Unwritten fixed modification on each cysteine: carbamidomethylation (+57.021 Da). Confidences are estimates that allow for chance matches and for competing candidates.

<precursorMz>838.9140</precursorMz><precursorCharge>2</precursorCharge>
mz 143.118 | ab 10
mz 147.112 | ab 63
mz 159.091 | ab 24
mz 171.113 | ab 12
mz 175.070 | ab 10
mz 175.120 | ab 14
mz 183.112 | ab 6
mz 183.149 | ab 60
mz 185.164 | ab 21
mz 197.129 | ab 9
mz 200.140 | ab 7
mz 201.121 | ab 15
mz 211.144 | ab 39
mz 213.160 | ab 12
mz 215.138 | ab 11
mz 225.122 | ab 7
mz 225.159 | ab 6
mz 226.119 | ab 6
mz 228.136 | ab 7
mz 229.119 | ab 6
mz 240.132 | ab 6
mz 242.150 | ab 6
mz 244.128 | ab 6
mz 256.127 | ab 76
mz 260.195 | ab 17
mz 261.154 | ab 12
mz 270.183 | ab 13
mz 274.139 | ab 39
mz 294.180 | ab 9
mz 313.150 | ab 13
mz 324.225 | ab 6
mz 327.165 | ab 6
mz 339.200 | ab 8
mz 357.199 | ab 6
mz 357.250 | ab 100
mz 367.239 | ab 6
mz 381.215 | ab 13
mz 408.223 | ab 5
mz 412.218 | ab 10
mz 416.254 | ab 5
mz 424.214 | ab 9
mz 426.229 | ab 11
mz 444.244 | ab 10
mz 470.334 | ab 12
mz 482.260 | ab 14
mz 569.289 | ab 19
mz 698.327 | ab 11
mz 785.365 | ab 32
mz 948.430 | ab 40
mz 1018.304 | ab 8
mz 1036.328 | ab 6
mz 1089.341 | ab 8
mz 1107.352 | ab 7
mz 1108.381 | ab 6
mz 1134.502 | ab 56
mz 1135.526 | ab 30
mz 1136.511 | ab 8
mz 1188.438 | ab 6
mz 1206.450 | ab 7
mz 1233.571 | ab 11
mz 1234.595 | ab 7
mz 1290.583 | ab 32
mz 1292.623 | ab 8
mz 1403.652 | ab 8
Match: SSVIGVWYSESTSFK [very high]
Mods: none | Matched intensity: 50% | Bonds covered: 13 of 14 | From protein: Cysteine-rich secretory protein 1 (CRISP1, P54107) | Organism: Homo sapiens | Measured neutral mass: 1675.813 Da | Order taken from the database: none
Ions assigned: 143.12: internal IG-CO, 147.11: y1, 159.09: imm(W), 171.11: internal IG, 175.07: b2, 185.16: internal VI-CO, 213.16: internal VI, 256.13: b3-H2O, 270.18: internal VIG, 274.14: b3, 294.18: y2, 381.22: y3, 426.23: b5-H2O, 444.24: b5, 482.26: y4, 569.29: y5, 698.33: y6, 785.37: y7, 948.43: y8, 1134.50: y9, 1233.57: y10, 1290.58: y11

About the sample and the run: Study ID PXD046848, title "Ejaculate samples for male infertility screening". Sample organism: Homo sapiens. Recorded for this sample: material: seminal plasma; clinical group: healthy normozoospermic fertile. Enzymatic digestion was performed using trypsin. The measurements were made on Q Exactive HF.